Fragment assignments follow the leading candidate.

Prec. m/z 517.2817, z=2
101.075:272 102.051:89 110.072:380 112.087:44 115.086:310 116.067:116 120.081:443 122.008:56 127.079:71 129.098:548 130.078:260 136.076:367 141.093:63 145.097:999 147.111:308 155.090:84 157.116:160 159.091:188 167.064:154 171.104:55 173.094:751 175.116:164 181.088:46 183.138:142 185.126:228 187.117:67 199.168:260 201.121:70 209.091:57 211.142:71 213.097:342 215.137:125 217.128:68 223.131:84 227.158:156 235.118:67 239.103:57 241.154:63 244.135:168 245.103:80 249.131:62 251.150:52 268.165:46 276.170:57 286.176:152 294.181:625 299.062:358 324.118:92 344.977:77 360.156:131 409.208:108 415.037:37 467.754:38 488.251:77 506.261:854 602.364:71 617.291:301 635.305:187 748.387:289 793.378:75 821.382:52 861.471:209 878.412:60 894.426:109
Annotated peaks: 147.111 y1 +K, 294.181 y2 +F, 409.208 y3 +D, 506.261 y4 +P, 635.305 y5 +E, 748.387 y6 +L, 861.471 y7 +L, 173.094 b2 +TA, 286.176 b3 +L, 276.170 y2-H2O, 488.251 y4-H2O, 617.291 y5-H2O, 268.165 b3-H2O, 145.097 a2, 360.156 int. PDF, 120.081 imm(F)
What it could be:
* TALLEPDFK, firm, 99%
Formula: C48H76N10O15 | Error: -0.3 ppm | Share of listed intensity explained: 46% | Bond coverage: 7 of 8 | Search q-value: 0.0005 | Order taken from the database: T1-A2

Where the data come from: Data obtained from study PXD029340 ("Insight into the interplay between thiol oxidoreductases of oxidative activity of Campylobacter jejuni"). Sample source (organism): Campylobacter jejuni subsp. jejuni 81116. Conditions of this sample: strain: 81116; genome: CP000814; material: cells; extract: periplasmic proteins (osmotic shock, TCA precipitation); medium: BHI with 5% fetal bovine serum; time: 16-18 h; setting: microaerobic, 37 °C. Digestion was done with trypsin. The measurements were made on Q Exactive.